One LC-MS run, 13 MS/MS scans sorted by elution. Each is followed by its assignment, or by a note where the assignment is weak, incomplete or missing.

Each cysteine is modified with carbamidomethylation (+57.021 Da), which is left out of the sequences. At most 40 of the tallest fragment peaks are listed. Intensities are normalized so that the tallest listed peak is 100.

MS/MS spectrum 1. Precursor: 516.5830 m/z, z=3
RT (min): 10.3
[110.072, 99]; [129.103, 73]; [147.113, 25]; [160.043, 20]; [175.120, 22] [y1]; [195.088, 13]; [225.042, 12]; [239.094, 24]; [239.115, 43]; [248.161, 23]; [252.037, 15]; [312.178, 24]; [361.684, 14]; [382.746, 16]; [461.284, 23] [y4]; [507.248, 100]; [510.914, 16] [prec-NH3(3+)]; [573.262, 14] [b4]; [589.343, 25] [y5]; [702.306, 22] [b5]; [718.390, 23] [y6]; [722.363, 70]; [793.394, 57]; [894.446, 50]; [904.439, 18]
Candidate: CRQQEQEQGTKR
Certainty: 0.99
PTMs: only the fixed ones
Theoretical neutral mass: 1546.7270 Da
Precursor error: +0.1 ppm
Matched intensity: 17%
Residues whose order the peaks leave open: C1-Q4, G9-K11

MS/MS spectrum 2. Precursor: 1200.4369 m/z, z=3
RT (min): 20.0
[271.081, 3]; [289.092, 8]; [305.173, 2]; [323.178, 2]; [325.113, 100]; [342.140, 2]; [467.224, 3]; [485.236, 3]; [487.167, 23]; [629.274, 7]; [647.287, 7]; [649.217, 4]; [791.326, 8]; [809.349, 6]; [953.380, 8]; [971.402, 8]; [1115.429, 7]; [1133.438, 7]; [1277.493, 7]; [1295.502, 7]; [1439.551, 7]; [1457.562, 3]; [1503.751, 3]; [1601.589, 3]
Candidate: no reliable match

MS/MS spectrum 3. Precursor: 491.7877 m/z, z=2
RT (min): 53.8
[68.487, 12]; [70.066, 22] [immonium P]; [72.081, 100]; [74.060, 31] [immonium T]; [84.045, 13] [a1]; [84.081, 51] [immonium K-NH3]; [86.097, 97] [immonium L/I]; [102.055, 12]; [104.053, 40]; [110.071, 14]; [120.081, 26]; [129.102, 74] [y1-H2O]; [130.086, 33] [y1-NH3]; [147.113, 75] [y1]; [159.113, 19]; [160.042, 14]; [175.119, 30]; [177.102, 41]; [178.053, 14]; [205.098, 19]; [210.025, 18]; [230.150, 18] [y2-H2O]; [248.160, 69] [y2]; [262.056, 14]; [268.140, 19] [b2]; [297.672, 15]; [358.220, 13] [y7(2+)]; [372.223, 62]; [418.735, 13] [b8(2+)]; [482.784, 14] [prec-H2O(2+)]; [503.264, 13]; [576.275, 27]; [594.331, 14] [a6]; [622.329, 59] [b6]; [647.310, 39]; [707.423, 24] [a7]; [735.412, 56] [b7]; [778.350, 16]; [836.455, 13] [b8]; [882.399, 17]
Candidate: [Gln->pyro-Glu]-QRPSGIITK
Certainty: 0.65

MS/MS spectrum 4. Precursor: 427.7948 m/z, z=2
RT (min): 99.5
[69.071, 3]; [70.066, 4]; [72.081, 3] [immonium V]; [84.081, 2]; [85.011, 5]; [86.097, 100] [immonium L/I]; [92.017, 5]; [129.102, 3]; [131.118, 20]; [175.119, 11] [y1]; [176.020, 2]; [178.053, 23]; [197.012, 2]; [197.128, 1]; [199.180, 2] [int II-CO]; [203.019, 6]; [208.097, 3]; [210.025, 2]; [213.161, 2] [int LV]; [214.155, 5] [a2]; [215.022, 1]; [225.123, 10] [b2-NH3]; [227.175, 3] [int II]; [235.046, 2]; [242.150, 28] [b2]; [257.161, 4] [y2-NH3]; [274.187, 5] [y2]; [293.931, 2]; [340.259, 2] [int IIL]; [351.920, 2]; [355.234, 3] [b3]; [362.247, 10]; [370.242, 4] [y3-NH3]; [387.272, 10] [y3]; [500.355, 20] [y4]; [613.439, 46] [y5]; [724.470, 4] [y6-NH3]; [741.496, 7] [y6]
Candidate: IQIILVR
Certainty: 0.95
PTMs: none
Theoretical neutral mass: 853.5749 Da
Precursor error: +0.1 ppm
Matched intensity: 73%
Residues whose order the peaks leave open: none

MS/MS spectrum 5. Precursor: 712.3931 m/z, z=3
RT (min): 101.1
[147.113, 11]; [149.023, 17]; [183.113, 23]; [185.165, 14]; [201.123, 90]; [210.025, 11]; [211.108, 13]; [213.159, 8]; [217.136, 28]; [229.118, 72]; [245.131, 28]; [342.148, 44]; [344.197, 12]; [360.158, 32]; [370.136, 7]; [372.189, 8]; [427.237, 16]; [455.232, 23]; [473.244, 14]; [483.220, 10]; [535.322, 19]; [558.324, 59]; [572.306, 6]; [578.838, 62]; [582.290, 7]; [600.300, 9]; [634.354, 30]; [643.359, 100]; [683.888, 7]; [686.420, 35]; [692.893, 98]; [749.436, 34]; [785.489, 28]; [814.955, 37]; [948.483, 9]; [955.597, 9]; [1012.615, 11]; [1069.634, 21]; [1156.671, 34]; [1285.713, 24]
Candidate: no confident match

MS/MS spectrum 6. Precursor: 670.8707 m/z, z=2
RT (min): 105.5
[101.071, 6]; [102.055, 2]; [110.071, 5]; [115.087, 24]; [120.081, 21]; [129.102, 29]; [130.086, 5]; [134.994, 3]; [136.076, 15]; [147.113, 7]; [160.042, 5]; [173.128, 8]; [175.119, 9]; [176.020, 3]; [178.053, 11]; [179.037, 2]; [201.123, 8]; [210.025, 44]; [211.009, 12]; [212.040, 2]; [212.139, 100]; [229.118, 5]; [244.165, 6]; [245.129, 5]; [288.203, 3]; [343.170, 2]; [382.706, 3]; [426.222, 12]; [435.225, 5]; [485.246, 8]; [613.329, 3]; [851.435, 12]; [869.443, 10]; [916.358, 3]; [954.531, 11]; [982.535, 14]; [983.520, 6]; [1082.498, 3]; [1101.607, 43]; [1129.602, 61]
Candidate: none found

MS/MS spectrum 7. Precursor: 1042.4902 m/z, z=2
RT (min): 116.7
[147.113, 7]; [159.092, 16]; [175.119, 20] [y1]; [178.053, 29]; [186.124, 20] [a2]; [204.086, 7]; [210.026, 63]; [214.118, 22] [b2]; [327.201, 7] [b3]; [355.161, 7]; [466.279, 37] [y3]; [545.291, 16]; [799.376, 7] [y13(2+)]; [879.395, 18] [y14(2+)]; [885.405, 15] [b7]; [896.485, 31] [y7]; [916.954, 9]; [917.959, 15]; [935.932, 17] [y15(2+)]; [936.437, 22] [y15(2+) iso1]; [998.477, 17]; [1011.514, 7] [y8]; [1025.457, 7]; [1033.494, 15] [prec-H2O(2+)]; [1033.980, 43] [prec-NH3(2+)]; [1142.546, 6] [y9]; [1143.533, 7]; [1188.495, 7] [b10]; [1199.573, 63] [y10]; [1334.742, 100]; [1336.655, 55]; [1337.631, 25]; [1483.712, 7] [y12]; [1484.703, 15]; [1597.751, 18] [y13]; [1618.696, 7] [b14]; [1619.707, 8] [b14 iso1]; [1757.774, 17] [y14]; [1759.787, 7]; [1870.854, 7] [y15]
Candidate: NVLCNFHGMDLTTDKYR
Certainty: 0.99
PTMs: only the fixed ones
Theoretical neutral mass: 2082.9615 Da
Precursor error: +2.1 ppm
Matched intensity: 51%
Residues whose order the peaks leave open: N1-V2, F6-H7, L11-D14, K15-Y16

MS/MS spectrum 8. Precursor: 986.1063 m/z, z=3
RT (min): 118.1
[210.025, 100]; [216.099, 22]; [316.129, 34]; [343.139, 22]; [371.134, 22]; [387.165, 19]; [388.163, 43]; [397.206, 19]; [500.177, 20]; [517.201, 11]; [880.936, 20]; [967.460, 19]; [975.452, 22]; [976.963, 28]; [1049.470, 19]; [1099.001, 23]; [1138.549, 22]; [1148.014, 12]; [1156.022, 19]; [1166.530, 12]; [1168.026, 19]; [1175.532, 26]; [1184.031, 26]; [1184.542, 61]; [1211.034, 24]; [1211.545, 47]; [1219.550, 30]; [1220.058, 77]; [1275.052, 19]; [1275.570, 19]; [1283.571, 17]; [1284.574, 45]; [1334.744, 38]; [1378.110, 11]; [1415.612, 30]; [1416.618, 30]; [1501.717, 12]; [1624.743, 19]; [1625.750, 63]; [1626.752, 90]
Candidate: none found

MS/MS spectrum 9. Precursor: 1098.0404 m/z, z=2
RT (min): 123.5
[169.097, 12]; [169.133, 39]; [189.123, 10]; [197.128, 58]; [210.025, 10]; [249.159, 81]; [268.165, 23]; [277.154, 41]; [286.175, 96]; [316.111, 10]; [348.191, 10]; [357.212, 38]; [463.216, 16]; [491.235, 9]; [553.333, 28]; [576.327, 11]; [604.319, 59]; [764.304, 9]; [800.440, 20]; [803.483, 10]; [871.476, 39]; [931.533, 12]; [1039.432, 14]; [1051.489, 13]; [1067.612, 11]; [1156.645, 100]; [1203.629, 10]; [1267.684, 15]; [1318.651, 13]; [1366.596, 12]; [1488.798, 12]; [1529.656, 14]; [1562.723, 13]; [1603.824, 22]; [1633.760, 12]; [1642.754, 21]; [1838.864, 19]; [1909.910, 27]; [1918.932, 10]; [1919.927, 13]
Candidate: unknown

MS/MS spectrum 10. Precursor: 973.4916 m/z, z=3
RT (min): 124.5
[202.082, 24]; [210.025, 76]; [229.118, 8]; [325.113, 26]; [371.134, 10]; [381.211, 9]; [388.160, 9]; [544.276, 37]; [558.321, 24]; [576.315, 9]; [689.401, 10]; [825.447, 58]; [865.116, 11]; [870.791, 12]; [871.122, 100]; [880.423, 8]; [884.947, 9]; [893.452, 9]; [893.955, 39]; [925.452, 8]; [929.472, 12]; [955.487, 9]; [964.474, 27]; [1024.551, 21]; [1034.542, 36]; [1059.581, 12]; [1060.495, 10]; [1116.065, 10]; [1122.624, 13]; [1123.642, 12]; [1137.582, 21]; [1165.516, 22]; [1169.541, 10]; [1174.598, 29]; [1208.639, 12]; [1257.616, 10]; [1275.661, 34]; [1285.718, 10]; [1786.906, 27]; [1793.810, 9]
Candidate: unknown

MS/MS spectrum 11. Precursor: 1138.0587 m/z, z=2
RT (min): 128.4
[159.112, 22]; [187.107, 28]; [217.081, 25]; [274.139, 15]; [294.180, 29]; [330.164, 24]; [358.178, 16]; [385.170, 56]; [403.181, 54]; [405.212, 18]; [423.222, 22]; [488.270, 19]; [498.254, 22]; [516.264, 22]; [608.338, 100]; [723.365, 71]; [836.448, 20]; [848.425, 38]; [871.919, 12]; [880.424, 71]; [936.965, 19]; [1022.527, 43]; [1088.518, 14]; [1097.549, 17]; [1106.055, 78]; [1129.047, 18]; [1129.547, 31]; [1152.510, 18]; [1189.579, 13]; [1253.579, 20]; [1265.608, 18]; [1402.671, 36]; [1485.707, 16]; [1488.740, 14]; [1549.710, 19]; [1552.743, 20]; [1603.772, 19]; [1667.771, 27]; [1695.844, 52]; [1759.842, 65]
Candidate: no reliable match

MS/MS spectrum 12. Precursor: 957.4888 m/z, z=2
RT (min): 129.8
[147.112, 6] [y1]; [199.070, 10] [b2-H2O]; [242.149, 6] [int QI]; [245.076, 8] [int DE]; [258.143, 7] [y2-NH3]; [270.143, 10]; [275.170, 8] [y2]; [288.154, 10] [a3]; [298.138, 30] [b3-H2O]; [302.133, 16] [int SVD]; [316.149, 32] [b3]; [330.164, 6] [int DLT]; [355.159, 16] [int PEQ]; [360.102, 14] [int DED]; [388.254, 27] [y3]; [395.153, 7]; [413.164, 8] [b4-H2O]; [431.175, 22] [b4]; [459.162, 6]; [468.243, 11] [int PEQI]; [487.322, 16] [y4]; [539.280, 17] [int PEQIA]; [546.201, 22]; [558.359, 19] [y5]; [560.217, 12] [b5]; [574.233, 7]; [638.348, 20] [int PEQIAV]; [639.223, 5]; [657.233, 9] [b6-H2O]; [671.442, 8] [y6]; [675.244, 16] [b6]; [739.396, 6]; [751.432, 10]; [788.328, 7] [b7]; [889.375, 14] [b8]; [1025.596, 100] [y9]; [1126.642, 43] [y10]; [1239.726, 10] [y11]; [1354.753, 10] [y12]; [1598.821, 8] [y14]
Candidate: [Acetyl]-SSVDEDLTPEQIAVLQK
Certainty: 0.99
PTMs: acetylation on the N-terminus
Theoretical neutral mass: 1912.9630 Da
Precursor error: +0.0 ppm
Matched intensity: 88%
Residues whose order the peaks leave open: S1-V3, P9-Q11

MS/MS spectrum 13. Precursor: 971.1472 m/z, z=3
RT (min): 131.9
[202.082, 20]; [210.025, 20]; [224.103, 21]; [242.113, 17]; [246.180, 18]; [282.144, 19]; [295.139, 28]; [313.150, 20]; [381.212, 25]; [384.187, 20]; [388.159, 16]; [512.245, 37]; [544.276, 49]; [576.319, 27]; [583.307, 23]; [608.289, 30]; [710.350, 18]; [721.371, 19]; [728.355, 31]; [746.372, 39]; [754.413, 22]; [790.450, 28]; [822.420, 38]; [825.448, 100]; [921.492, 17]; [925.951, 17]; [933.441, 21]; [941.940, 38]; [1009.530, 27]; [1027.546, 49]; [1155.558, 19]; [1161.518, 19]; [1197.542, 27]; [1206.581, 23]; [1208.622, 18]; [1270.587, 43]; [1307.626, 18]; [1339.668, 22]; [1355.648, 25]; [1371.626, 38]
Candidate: no peptide assigned

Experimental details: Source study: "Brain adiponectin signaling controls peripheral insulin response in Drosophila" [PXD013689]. Source organism: Drosophila melanogaster. The sample: material: whole larvae lysate; extract: anti-Myc immunoprecipitation. Digested with trypsin. Instrument used: Q Exactive.